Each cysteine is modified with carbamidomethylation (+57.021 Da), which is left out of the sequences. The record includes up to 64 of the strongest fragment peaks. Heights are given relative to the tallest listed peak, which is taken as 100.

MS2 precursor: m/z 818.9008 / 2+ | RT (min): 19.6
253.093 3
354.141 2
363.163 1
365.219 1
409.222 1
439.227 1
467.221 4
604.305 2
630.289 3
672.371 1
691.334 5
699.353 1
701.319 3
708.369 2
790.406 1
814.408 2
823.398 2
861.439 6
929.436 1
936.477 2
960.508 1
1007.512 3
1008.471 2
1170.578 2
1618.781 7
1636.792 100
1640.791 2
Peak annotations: 409.222: y(3) +AYR, 708.369: y(6) +ALD, 823.398: y(7) +D, 936.477: y(8) +L, 1007.512: y(9) +A, 1170.578: y(10) +Y, 253.093: b(2) +HD, 354.141: b(3) +T, 467.221: b(4) +I, 630.289: b(5) +Y, 701.319: b(6) +A, 814.408: b(7) +L, 929.436: b(8) +D, 691.334: y(6)-NH3, 439.227: a(4), 1636.792: prec
Top candidate: HDTIYALDALDAYR, probability 99%
Modified residues: none
Chemical formula: C73H109N19O24
Precursor mass error: -1.4 ppm
Share of listed intensity explained: 85%
Bond coverage: 8 of 13
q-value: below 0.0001
Source protein: Type III restriction protein res subunit (Amuc_1522, B2ULF6)
Position in protein: 262-275
Observed mass: 1635.787 Da
Further peaks fit a co-eluting peptide: AYQTDGGTTITPALTVAVSQDVSR, 3+, precursor 817.75. Ions: 604.305: y(5), 790.406: y(7), 861.439: y(8), 960.508: y(9)

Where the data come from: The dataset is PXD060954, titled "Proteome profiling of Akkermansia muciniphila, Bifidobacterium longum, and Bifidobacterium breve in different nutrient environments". Sampled organism(s): Akkermansia muciniphila ATCC BAA-835. Sample details: strain: ATCC BAA-835; treatment: monoculture; medium: BHI base medium; material: cell pellet; time: 24 h. Protein cleavage by trypsin. The instrument used was timsTOF Pro.